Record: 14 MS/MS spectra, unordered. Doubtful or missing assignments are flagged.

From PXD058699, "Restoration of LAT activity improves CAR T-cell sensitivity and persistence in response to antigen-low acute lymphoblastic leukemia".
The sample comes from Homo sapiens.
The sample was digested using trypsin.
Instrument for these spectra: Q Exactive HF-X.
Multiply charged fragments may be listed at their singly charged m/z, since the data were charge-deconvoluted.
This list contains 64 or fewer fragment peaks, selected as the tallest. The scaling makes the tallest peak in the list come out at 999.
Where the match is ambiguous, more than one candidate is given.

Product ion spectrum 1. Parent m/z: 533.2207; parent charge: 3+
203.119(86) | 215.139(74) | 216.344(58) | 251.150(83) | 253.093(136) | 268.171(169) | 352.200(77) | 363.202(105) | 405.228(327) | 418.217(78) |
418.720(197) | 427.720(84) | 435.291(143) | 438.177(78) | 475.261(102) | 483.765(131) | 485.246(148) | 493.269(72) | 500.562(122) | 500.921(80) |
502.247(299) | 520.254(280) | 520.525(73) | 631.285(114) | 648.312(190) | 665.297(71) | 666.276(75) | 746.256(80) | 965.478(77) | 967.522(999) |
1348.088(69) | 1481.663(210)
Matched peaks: 268.17 -> y2+ +SR[+6.0201] | 405.23 -> y3+ +H | 203.12 -> y3++ | 520.25 -> y4+ +D | 648.31 -> y5+ +Q | 438.18 -> y10+++ | 502.25 -> y4-H2O+ | 631.29 -> y5-NH3+ | 666.28 -> b7-H3PO4+ | 500.56 -> precursor-H3PO4+++
Best candidate: GLDHS[+79.9663]SSWQDHSR[+6.0201]
Certainty: 0.45
Close rivals: GLDHSS[+79.9663]SWQDHSR[+6.0201] 0.30; GLDHSSS[+79.9663]WQDHSR[+6.0201] 0.20

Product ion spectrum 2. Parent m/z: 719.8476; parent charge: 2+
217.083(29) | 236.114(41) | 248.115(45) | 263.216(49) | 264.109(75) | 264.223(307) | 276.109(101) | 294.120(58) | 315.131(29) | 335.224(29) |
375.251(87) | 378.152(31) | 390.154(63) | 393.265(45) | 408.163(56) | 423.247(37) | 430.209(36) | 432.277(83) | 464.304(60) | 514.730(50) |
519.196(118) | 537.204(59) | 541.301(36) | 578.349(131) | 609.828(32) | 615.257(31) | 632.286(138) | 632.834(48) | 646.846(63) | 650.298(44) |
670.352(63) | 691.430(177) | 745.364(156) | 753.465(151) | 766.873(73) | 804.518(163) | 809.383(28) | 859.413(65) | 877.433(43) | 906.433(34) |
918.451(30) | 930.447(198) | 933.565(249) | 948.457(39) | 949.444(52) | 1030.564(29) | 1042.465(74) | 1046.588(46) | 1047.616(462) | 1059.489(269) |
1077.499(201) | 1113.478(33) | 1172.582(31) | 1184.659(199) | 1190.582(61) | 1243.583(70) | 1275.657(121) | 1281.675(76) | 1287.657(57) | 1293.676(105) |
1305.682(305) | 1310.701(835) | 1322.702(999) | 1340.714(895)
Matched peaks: 264.22 -> y2+ +IK[+4.0251] | 393.27 -> y3+ +E | 464.30 -> y4+ +A | 578.35 -> y5+ +N | 691.43 -> y6+ +L | 804.52 -> y7+ +L | 933.57 -> y8+ +E | 1047.62 -> y9+ +N | 1184.66 -> y10+ +H | 375.25 -> y3-H2O+ | 1030.56 -> y9-NH3+ | 294.12 -> b3-H3PO4+ | 408.16 -> b4-H3PO4+ | 537.20 -> b5-H3PO4+ | 650.30 -> b6-H3PO4+ | 877.43 -> b8-H3PO4+ | 948.46 -> b9-H3PO4+ | 1077.50 -> b10-H3PO4+ | 1190.58 -> b11-H3PO4+ | 315.13 -> int(NAE)
Best candidate: S[+79.9663]SHNELLNAEIK[+4.0251]
Certainty: 0.85
Close rivals: SS[+79.9663]HNELLNAEIK[+4.0251] 0.15
Share of listed intensity explained: 30%
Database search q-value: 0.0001
Stretches of unproven order: S1-S2, I11-K12

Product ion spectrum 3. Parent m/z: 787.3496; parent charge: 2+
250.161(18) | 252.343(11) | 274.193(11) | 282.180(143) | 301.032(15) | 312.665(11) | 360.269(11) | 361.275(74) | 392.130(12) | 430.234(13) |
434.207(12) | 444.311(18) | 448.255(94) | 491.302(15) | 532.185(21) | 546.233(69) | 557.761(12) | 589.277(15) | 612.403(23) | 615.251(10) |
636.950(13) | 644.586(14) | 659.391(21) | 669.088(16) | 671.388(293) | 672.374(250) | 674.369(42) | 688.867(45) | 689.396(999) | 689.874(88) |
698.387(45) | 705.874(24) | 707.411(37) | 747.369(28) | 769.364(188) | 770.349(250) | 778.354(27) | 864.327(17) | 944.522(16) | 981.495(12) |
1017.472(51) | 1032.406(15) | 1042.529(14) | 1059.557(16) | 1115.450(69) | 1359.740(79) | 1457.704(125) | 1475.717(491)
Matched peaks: 361.28 -> y3+ +PLK[+4.0251] | 1042.53 -> y10+ | 250.16 -> b2+ +R[+6.0201]S | 532.19 -> b4+ +S[+79.9663]D | 864.33 -> b8+ | 1032.41 -> b10+ +PA | 444.31 -> y4-H3PO4+ | 612.40 -> y6-H3PO4+ | 944.52 -> y10-H3PO4+ | 1059.56 -> y11-H3PO4+ | 434.21 -> b4-H3PO4+ | 1115.45 -> b11-H3PO4+ | 778.35 -> precursor-H2O++
Best candidate: R[+6.0201]SS[+79.9663]DTSGSPAT[+79.9663]PLK[+4.0251]
Certainty: 0.75
Close rivals: R[+6.0201]S[+79.9663]SDTSGSPAT[+79.9663]PLK[+4.0251] 0.15

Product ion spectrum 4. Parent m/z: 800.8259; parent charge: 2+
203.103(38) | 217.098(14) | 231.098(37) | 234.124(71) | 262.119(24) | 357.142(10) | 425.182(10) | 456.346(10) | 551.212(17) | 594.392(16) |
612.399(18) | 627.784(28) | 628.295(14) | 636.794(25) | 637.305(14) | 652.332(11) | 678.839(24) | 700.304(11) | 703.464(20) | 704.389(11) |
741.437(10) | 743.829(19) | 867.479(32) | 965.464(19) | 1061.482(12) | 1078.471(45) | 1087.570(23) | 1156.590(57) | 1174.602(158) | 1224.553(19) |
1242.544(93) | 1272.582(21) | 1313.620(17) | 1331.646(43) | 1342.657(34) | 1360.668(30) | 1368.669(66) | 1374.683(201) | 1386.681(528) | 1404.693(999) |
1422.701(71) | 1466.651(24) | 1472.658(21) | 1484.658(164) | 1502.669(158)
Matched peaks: 456.35 -> y3+ +LR[+6.0201]R[+6.0201] | 231.10 -> b2+ +TE | 612.40 -> y5-H3PO4+ | 741.44 -> y6-H3PO4+ | 965.46 -> y8-H2O+ | 1272.58 -> y11-H3PO4+ | 636.79 -> y11-H3PO4++ | 357.14 -> b4-H3PO4+ | 203.10 -> a2+
Best candidate: TES[+79.9663]GYGSESS[+79.9663]LR[+6.0201]R[+6.0201]
Certainty: 0.20
Close rivals: TESGYGS[+79.9663]ESS[+79.9663]LR[+6.0201]R[+6.0201] 0.20; TES[+79.9663]GYGSES[+79.9663]SLR[+6.0201]R[+6.0201] 0.15; TESGYGS[+79.9663]ES[+79.9663]SLR[+6.0201]R[+6.0201] 0.15

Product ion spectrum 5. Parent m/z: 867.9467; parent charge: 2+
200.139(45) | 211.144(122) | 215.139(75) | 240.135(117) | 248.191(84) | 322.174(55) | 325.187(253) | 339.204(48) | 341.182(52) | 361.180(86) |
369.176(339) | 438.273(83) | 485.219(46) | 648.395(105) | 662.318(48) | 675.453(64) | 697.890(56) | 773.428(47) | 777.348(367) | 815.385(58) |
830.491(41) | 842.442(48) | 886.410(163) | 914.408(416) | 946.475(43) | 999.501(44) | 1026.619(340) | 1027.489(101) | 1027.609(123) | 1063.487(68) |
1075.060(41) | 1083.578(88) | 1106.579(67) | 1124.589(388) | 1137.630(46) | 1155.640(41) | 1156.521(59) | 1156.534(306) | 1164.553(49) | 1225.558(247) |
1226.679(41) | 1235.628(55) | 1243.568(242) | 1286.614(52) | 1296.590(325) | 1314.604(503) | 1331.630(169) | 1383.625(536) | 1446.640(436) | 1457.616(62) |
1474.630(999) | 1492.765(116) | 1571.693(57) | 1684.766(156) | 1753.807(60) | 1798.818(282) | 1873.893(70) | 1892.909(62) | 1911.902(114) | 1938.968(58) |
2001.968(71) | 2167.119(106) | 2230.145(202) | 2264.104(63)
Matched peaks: 648.40 -> y6+ | 815.39 -> y7+ +S[+79.9663] | 1124.59 -> y10+ +PVL | 1492.77 -> y14+ | 830.49 -> y8-H3PO4+ | 1026.62 -> y10-H3PO4+ | 1106.58 -> y10-H2O+ | 1155.64 -> y11-H3PO4+ | 1235.63 -> y11-H2O+ | 1226.68 -> y12-H3PO4+ | 697.89 -> y14-H3PO4++ | 322.17 -> b3-H2O+ | 215.14 -> a2+
Best candidate: ELPAAEPVLS[+79.9663]PLEGTK[+4.0251]
Certainty: 0.80
Close rivals: ELPAAEPVLSPLEGT[+79.9663]K[+4.0251] 0.05

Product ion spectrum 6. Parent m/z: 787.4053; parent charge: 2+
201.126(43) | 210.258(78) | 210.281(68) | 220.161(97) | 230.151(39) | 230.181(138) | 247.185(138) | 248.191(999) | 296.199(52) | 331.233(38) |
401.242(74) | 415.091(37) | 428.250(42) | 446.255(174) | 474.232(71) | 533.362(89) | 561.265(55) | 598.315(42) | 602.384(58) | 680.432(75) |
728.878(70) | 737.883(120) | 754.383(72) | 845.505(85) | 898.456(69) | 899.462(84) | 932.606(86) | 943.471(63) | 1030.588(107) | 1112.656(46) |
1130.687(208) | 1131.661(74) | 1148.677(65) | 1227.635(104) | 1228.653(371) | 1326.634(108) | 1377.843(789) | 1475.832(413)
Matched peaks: 248.19 -> y2+ +PK[+4.0251] | 201.13 -> b2+ +IS | 401.24 -> b4+ +LS | 533.36 -> b5+ +K[+4.0251] | 898.46 -> b8+ +S[+79.9663]PT | 1030.59 -> b9+ +K[+4.0251] | 1326.63 -> b11+ +T[+79.9663]D | 230.18 -> y2-H2O+ | 446.26 -> y4-H3PO4+ | 943.47 -> y8-H3PO4+ | 296.20 -> b3-H2O+ | 602.38 -> b6-H3PO4+ | 932.61 -> b9-H3PO4+ | 1228.65 -> b11-H3PO4+ | 220.16 -> int(SK[+4.0251])
Best candidate: ISLSK[+4.0251]S[+79.9663]PTK[+4.0251]T[+79.9663]DPK[+4.0251]
Certainty: 0.90
Close rivals: ISLSK[+4.0251]SPT[+79.9663]K[+4.0251]T[+79.9663]DPK[+4.0251] 0.05
Share of listed intensity explained: 47%
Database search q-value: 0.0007
Stretches of unproven order: I1-S2, L3-S4, S6-T8, T10-D11, P12-K13

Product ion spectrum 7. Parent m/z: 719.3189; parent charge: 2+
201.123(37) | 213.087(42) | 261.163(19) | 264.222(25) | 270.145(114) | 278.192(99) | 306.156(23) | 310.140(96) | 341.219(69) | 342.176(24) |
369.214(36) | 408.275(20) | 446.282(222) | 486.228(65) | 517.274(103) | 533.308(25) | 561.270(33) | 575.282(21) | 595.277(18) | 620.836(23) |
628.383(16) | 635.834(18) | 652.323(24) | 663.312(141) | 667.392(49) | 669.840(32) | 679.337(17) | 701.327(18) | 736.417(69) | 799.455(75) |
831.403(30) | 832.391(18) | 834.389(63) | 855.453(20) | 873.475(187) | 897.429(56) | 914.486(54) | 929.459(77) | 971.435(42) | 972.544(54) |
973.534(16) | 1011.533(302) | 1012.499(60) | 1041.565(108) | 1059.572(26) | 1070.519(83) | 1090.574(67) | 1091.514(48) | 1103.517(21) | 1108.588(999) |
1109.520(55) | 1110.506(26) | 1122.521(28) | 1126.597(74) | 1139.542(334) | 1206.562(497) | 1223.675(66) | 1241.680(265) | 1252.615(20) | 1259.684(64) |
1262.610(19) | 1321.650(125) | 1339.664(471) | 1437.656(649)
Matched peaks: 264.22 -> y2+ +LK[+4.0251] | 408.28 -> y4+ +GS | 667.39 -> y7+ +GTT | 834.39 -> y8+ +S[+79.9663] | 486.23 -> y9++ +H | 1070.52 -> y10+ +V | 201.12 -> b2+ +SL | 736.42 -> y8-H3PO4+ | 873.48 -> y9-H3PO4+ | 972.54 -> y10-H3PO4+ | 1139.54 -> y11-H3PO4+ | 1252.62 -> y12-H3PO4+ | 270.15 -> b3-H3PO4+ | 369.21 -> b4-H3PO4+
Best candidate: SLS[+79.9663]VHS[+79.9663]GTTGSLK[+4.0251]
Certainty: 0.50
Close rivals: S[+79.9663]LSVHS[+79.9663]GTTGSLK[+4.0251] 0.45

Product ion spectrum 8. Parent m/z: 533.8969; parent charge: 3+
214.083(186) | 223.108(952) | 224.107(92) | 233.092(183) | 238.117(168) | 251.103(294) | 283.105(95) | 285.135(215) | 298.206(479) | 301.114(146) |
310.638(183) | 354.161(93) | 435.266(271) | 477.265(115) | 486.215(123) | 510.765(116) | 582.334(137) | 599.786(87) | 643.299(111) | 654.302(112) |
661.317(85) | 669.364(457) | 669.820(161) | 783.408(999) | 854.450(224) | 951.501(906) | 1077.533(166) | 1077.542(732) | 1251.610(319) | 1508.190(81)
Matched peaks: 298.21 -> y2+ +FK[+4.0251] | 435.27 -> y3+ +H | 582.33 -> y4+ +F | 669.36 -> y5+ +S | 783.41 -> y6+ +N | 854.45 -> y7+ +A | 951.50 -> y8+ +P | 251.10 -> b2+ +YS | 510.77 -> y9-H3PO4++ | 1077.54 -> y10-H3PO4+ | 1251.61 -> y12-H3PO4+ | 669.82 -> y13-H3PO4++ | 233.09 -> b2-H2O+ | 223.11 -> a2+ | 285.14 -> int(FH) | 654.30 -> int(PANSFH)
Best candidate: YSSSGS[+79.9663]PANSFHFK[+4.0251]
Certainty: 0.95
Share of listed intensity explained: 79%
Stretches of unproven order: Y1-S2, S3-S6, F13-K14

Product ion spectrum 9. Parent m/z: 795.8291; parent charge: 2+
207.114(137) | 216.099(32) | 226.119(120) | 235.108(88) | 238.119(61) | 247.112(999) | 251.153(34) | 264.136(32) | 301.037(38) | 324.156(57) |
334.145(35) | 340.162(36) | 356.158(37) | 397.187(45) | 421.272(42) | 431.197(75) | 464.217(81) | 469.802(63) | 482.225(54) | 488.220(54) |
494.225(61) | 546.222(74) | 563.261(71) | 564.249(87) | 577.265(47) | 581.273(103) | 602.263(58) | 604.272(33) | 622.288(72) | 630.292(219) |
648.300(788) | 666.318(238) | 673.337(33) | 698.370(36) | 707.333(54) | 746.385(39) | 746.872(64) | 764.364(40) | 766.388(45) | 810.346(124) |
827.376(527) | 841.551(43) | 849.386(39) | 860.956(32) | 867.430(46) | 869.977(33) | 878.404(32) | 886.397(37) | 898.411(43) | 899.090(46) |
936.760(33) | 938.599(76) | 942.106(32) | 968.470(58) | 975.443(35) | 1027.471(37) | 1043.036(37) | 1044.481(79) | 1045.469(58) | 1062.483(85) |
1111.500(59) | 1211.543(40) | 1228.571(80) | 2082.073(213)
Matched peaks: 247.11 -> y2+ +PM | 334.15 -> y3+ +S | 431.20 -> y4+ +P | 488.22 -> y5+ +G | 602.26 -> y6+ +N | 827.38 -> y8+ +PQ | 898.41 -> y9+ +A | 1211.54 -> y12+ +PES | 810.35 -> y8-NH3+ | 666.32 -> b7-H3PO4+ | 1062.48 -> b11-H3PO4+ | 324.16 -> int(PPE) | 340.16 -> int(PQN) | 356.16 -> int(NGPS) | 397.19 -> int(PQNG) | 482.23 -> int(PPESA) | 581.27 -> int(PQNGPS)
Best candidate: TT[+79.9663]PPESAPQNGPSPM
Certainty: 0.70
Close rivals: T[+79.9663]TPPESAPQNGPSPM 0.15; TTPPES[+79.9663]APQNGPSPM 0.10

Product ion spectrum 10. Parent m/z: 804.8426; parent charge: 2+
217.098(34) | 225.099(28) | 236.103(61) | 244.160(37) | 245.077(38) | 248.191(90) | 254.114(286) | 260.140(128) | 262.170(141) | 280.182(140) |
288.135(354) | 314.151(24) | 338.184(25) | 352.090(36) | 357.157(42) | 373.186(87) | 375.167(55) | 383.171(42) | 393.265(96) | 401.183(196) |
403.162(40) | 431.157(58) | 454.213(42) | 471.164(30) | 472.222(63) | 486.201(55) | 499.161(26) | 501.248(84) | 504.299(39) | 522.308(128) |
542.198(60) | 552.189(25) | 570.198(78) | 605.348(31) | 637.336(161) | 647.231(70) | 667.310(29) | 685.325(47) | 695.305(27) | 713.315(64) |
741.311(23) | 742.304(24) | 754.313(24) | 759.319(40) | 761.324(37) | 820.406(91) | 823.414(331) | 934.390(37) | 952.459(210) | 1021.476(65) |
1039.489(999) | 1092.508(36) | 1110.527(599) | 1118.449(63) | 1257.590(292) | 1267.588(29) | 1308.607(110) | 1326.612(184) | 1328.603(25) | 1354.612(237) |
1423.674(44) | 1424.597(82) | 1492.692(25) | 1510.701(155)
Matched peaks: 280.18 -> y2+ +EK[+4.0251] | 393.27 -> y3+ +I | 522.31 -> y4+ +E | 637.34 -> y5+ +D | 823.41 -> y6+ +W | 952.46 -> y7+ +E | 1039.49 -> y8+ +S | 1110.53 -> y9+ +A | 1257.59 -> y10+ +F | 1424.60 -> y11+ +S[+79.9663] | 761.32 -> y12++ +P | 352.09 -> b3+ +SPS[+79.9663] | 499.16 -> b4+ +F | 570.20 -> b5+ +A | 262.17 -> y2-H2O+ | 504.30 -> y4-H2O+ | 1021.48 -> y8-H2O+ | 1092.51 -> y9-H2O+ | 1326.61 -> y11-H3PO4+ | 1423.67 -> y12-H3PO4+ | 254.11 -> b3-H3PO4+ | 401.18 -> b4-H3PO4+ | 472.22 -> b5-H3PO4+ | 552.19 -> b5-H2O+ | 1118.45 -> b10-H3PO4+ | 471.16 -> a4+ | 542.20 -> a5+ | 245.08 -> int(DE) | 403.16 -> int(SEW) | 431.16 -> int(EWD)
Best candidate: SPS[+79.9663]FASEWDEIEK[+4.0251]
Certainty: 0.95
Share of listed intensity explained: 67%
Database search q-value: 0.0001
Stretches of unproven order: E12-K13

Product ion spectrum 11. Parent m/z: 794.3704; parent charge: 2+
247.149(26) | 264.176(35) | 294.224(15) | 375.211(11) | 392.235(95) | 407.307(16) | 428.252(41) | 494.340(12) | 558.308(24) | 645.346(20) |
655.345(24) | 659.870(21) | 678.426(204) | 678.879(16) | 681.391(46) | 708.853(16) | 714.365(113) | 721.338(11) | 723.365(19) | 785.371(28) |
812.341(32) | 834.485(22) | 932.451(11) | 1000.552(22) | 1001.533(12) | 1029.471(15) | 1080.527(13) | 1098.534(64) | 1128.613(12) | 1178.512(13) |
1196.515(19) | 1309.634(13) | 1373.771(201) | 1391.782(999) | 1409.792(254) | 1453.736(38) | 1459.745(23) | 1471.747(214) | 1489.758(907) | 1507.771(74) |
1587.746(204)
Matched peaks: 294.22 -> y2+ +IR[+6.0201] | 407.31 -> y3+ +I | 494.34 -> y4+ +S | 678.43 -> y6+ +PS | 932.45 -> y8+ +SS[+79.9663] | 1196.52 -> y10+ +PS[+79.9663] | 264.18 -> b2+ +TR[+6.0201] | 392.24 -> b3+ +Q | 834.49 -> y8-H3PO4+ | 1098.53 -> y10-H3PO4+ | 247.15 -> b2-NH3+ | 375.21 -> b3-NH3+ | 558.31 -> b5-H3PO4+ | 645.35 -> b6-H3PO4+ | 812.34 -> b7-H3PO4+ | 1309.63 -> b12-H3PO4+ | 785.37 -> precursor-H2O++
Best candidate: TR[+6.0201]QPS[+79.9663]SS[+79.9663]PSSIIR[+6.0201]
Certainty: 0.95
Share of listed intensity explained: 16%
Stretches of unproven order: T1-R2, P4-S5, S6-S7, P8-S9, I12-R13

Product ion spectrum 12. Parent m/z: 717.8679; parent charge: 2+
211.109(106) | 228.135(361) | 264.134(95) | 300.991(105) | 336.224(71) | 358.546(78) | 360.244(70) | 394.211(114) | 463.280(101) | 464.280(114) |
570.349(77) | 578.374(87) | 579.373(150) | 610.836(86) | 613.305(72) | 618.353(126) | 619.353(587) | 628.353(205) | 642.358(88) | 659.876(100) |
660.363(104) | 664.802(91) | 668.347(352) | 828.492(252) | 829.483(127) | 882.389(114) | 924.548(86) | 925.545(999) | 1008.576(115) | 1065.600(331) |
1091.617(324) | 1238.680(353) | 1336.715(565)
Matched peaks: 336.22 -> y3+ +GQK[+4.0251] | 464.28 -> y4+ +Q | 828.49 -> y8+ | 925.55 -> y9+ +P | 463.28 -> y9++ | 668.35 -> y12++ +QTT[+79.9663] | 228.14 -> b2+ +VQ | 1008.58 -> y10-H3PO4+ | 619.35 -> y12-H3PO4++ | 211.11 -> b2-NH3+
Best candidate: VQTT[+79.9663]PPPAVQGQK[+4.0251]
Certainty: 0.80
Close rivals: VQT[+79.9663]TPPPAVQGQK[+4.0251] 0.20

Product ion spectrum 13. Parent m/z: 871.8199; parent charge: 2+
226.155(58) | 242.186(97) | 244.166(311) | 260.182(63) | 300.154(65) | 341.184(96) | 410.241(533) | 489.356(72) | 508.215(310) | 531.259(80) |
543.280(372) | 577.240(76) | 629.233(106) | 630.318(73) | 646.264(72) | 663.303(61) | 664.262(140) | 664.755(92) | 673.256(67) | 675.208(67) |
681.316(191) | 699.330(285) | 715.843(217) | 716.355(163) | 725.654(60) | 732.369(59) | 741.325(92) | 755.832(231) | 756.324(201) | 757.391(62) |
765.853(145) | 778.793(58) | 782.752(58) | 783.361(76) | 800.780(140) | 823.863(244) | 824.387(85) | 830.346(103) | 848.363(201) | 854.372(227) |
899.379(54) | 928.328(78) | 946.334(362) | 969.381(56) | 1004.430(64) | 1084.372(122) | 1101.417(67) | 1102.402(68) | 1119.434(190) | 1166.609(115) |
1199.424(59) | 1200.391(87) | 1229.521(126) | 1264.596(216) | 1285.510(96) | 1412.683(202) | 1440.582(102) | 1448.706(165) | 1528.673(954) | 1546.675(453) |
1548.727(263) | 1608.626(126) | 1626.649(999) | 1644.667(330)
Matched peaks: 244.17 -> y2+ +PK | 508.22 -> y4+ +PS[+79.9663] | 675.21 -> y5+ +S[+79.9663] | 946.33 -> y8+ +PSS | 778.79 -> y13++ | 300.15 -> b3+ +GEI | 543.28 -> b5+ +KD | 630.32 -> b6+ +S | 226.16 -> y2-H2O+ | 577.24 -> y5-H3PO4+ | 664.26 -> y6-H3PO4+ | 848.36 -> y8-H3PO4+ | 928.33 -> y8-H2O+ | 1102.40 -> y10-H3PO4+ | 673.26 -> y12-H3PO4++ | 410.24 -> b4-H2O+ | 699.33 -> b7-H3PO4+
Best candidate: GEIKDSS[+79.9663]PSSS[+79.9663]PS[+79.9663]PK
Certainty: 0.95
Share of listed intensity explained: 28%
Stretches of unproven order: G1-E2, K4-D5, P8-S10, P12-S13, P14-K15

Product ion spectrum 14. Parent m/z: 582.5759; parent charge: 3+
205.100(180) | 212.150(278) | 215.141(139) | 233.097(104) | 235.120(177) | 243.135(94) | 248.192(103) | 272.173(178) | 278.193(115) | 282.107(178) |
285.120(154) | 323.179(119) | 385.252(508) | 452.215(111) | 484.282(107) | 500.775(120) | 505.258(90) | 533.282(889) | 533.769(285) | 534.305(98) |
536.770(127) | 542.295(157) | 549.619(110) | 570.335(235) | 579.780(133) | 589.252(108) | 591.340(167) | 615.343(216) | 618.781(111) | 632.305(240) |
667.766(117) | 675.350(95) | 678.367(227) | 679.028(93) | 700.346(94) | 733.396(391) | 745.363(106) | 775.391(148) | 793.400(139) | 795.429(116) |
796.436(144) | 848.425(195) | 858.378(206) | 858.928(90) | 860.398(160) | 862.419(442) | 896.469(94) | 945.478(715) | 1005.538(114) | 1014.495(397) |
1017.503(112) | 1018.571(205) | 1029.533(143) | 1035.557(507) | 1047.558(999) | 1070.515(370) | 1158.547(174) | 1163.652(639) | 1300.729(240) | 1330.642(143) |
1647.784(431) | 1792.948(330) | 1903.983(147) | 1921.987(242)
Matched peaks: 385.25 -> y3+ +PHK[+4.0251] | 570.34 -> y5+ +GQ | 733.40 -> y6+ +Y | 848.43 -> y7+ +D | 945.48 -> y8+ +P | 1014.50 -> y9-H3PO4+ | 1158.55 -> y11-H3PO4+ | 579.78 -> y11-H3PO4++ | 1330.64 -> y13-H3PO4+
Best candidate: ADMTASGS[+79.9663]PDYGQPHK[+4.0251]
Certainty: 0.65
Close rivals: ADMTAS[+79.9663]GSPDYGQPHK[+4.0251] 0.30